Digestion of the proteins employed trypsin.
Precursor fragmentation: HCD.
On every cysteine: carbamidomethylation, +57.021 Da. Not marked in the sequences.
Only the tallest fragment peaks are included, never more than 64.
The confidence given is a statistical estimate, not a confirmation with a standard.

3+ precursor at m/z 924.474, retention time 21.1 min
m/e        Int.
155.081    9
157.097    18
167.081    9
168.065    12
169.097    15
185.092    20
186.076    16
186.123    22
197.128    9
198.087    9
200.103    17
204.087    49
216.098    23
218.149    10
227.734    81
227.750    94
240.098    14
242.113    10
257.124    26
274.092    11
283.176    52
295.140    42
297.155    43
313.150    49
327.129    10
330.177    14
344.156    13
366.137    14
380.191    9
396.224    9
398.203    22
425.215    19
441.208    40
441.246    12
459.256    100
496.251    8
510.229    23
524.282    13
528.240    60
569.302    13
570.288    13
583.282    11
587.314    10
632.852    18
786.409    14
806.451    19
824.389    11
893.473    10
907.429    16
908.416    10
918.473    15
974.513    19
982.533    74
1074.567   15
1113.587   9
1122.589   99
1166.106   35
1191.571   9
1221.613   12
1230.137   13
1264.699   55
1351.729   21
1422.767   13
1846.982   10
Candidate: PSQQSPAQTPAQQASPGKPVAQQPGSAK
Match confidence: 99%
PTMs: none
Calculated mass: 2770.3998 Da
Matched intensity: 76%
Backbone bonds with an ion: 14 of 27
Measured neutral mass: 2770.400 Da
Order taken from the database: P1-S2, P6-Q8, P10-Q13, P16-K18, P19-V20, A21-Q22, P24-S26, A27-K28
Peak labels:
155.081	int. PG
157.097	a2
167.081	b2-H2O
169.097	int. PA
185.092	b2
186.123	int. GK
197.128	int. PV
198.087	int. SQ-H2O
200.103	int. AQ
216.098	int. SQ
218.149	y2
242.113	int. SPG
257.124	int. QQ
283.176	int. PGK
295.140	b3-H2O
297.155	int. PAQ
313.150	b3
344.156	int. SQQ
396.224	int. PVAQ
398.203	int. PAQT
425.215	int. PAQQ
441.208	b4
441.246	y5-H2O
459.256	y5
496.251	int. PAQQA
510.229	b5-H2O
524.282	int. PVAQQ
528.240	b5
569.302	y6-H2O
570.288	y6-NH3
583.282	int. PAQQAS
587.314	y6
632.852	y13 2+
786.409	y8
824.389	b8
907.429	b9-H2O
908.416	b9-NH3
918.473	parent-H2O 3+
974.513	y20 2+
982.533	y10
1113.587	y23-H2O 2+
1122.589	y23 2+
1166.106	y24 2+
1221.613	y25-NH3 2+
1230.137	y25 2+
1264.699	y13
1351.729	y14
1422.767	y15
1846.982	y19